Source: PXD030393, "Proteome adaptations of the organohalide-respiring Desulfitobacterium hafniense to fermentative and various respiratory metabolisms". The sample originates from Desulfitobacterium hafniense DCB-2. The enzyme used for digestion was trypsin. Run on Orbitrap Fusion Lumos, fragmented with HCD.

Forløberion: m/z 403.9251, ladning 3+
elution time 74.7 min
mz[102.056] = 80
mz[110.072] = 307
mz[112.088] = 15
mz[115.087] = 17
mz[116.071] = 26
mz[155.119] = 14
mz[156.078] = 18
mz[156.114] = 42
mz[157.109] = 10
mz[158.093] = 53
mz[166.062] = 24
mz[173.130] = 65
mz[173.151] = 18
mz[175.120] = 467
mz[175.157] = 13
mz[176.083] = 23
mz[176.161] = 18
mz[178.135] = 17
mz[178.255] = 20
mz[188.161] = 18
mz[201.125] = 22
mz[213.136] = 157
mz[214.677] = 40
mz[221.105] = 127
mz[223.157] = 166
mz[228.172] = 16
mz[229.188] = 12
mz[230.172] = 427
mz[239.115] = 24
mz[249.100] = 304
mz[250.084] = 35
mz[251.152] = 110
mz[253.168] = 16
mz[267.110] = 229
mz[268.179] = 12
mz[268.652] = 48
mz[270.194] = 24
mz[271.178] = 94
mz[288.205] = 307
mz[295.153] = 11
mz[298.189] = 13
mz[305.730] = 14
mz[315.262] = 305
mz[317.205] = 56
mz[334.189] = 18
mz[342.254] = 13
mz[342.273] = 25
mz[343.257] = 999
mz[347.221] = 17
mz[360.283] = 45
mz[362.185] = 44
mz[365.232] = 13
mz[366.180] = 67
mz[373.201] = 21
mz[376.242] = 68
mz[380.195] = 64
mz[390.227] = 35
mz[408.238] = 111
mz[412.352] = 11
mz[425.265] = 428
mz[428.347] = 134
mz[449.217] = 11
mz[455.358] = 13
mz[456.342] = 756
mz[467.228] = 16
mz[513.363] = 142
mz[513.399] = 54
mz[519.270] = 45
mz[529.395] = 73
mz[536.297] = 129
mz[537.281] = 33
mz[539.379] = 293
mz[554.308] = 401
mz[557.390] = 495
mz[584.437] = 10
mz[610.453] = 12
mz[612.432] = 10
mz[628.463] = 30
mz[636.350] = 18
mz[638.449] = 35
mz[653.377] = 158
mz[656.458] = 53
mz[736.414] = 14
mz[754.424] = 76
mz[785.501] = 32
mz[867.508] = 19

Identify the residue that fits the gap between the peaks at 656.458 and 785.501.
The gap amounts to 129.043; the matching residue is glutamate (E) at residue mass 129.043.

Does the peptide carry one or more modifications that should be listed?
Yes, as follows: a TMT 6/10/11-plex tag on the N-terminus.

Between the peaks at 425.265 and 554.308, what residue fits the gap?
A difference of 129.043 is observed; it matches glutamate (E), residue mass 129.043.

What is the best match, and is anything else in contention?
1) [+229.1629]-LITVEHIR, probability 0.99

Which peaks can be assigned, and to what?
ion	m/z
b1+	343.26
b2+	456.34
b3+	557.39
y1+	175.12
y3+	425.27
tag ion	230.17
y4+	554.31
H immonium	110.07
y2+	288.21
a1+	315.26
internal EH-H2O	249.10
b3-H2O+	539.38
internal EH	267.11
internal HI-CO	223.16
y5+	653.38
y3++	213.14
a2+	428.35
y4-H2O+	536.30
y3-NH3+	408.24
internal HI	251.15
y2-NH3+	271.18
E immonium	102.06
y6+	754.42
a3+	529.40
internal VEH	366.18
internal TV-CO	173.13
internal EHI	380.20
b4+	656.46
y1-NH3+	158.09
y4-H2O++	268.65
internal EHI-H2O	362.19
b4-H2O+	638.45
y4-NH3+	537.28
b5+	785.50
a4+	628.46
internal EH-CO	239.12
y2-H2O+	270.19
internal TV	201.13
y7+	867.51
y5-NH3+	636.35
internal TVEH	467.23
R-NH3 immonium	112.09
y6-H2O+	736.41
y1-H2O+	157.11